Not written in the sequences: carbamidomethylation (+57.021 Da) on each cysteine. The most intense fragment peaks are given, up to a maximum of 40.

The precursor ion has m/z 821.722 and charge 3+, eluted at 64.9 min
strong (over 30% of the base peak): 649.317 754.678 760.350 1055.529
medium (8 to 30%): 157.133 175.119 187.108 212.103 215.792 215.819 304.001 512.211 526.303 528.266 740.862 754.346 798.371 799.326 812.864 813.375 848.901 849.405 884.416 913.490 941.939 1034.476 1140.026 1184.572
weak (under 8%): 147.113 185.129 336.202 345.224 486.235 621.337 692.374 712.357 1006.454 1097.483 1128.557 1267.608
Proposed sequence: ALPNGQDATDGPAAEPEHAFEGLR (confidence 99%)
Calculated monoisotopic mass: 2462.1462 Da
Intensity explained: 58%
Backbone bonds with an ion: 14 of 23
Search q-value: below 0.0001
Species: Bos taurus
Order not fixed by the main ion series: A1-L2, P3-N4, G5-Q6, P12-A14, P16-H18, F20-E21, G22-L23
Matched peaks:
  175.119 y_1
  345.224 y_3
  621.337 y_5
  692.374 y_6
  1055.529 y_9
  528.266 y_9^2+
  1184.572 y_10
  712.357 y_13^2+
  740.862 y_14^2+
  798.371 y_15^2+
  848.901 y_16^2+
  884.416 y_17^2+
  941.939 y_18^2+
  1034.476 y_20^2+
  1140.026 y_22^2+
  760.350 y_22^3+
  185.129 b_2
  157.133 a_2
  512.211 int PNGQD
  849.405 y_16^2+ iso1

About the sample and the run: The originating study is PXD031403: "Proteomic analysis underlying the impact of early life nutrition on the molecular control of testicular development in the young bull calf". Derived from Bos taurus. Protein cleavage by trypsin. The mass spectrometer used was Q Exactive, with HCD as the fragmentation method.